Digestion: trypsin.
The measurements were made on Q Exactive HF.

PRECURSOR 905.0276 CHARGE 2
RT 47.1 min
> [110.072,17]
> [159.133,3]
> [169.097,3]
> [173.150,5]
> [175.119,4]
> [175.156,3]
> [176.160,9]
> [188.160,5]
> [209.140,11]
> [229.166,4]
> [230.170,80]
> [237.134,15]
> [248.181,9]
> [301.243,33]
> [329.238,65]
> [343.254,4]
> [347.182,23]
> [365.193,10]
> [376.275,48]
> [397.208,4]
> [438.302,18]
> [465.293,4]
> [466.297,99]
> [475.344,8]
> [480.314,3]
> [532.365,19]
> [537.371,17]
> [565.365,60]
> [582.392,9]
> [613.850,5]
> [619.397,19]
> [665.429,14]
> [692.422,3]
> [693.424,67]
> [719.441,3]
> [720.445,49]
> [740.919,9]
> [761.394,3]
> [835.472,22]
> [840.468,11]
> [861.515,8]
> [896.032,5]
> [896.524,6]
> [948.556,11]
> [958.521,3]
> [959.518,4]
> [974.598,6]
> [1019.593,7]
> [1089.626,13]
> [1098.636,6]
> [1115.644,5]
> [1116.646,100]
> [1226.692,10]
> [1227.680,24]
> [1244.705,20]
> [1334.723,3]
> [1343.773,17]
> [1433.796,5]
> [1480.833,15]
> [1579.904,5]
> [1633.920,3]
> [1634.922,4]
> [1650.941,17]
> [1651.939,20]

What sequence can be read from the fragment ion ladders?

The precursor has m/z 905.0276 and charge 2+, which gives a neutral mass of 1808.041 Da.

y ions in order from the C-terminus, measured from water plus a proton (19.018):
y1 376.275: +357.257 = K(+229.16)
y2 475.344: +99.069 = V
y3 532.365: +57.021 = G
y4 619.397: +87.032 = S
y5 720.445: +101.048 = T
y6 835.472: +115.027 = D
y7 948.556: +113.084 = L/I
y8 1019.593: +71.037 = A
y9 1116.646: +97.053 = P
y10 1244.705: +128.059 = Q
y11 1343.773: +99.068 = V
y12 1480.833: +137.060 = H
Last y ion to whole peptide (MH+): 328.21 = V with the terminal +229.16

Reading from the N-terminal end, the b series starts at a proton (1.007):
b1 329.238: +328.231 = V with the terminal +229.16
b2 466.297: +137.059 = H
b3 565.365: +99.068 = V
b4 693.424: +128.059 = Q
b6 861.515: +168.091 = a mass that would fit A + P
b7 974.598: +113.083 = L/I
b8 1089.626: +115.028 = D
b 1334.723: +245.097 = a mass that would fit M + N
b 1433.796: +99.073 = V
Last b -> MH+ - H2O (whole peptide): 357.24 = K(+229.16)

The peptide [+229.1629]-VHVQPAIDTSGVK[+229.1629] is the match, with a theoretical mass of 1808.056 Da. These steps cannot tell L from I.

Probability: 99%
Explained peaks: 1116.65 = y9, 466.30 = b2, 230.17 = tag ion, 693.42 = b4, 329.24 = b1, 565.37 = b3, 720.45 = y5, 376.28 = y1, 301.24 = a1, 1227.68 = y10-NH3, 835.47 = y6, 1244.71 = y10, 532.37 = y3, 619.40 = y4, 438.30 = a2, 537.37 = a3, 1343.77 = y11, 110.07 = H immonium, 1480.83 = y12, 237.13 = int. HV, 665.43 = a4, 1089.63 = b8, 209.14 = int. HV-CO, 948.56 = y7, 1226.69 = y10-H2O, 365.19 = int. HVQ, 740.92 = y12++, 475.34 = y2, 861.52 = b6, 1019.59 = y8, 896.52 = parent-NH3++, 1098.64 = y9-H2O, 974.60 = b7, 896.03 = parent-H2O++, 613.85 = y10-H2O++, 1433.80 = b12, 397.21 = int. PAID, 1334.72 = b11, 169.10 = int. PA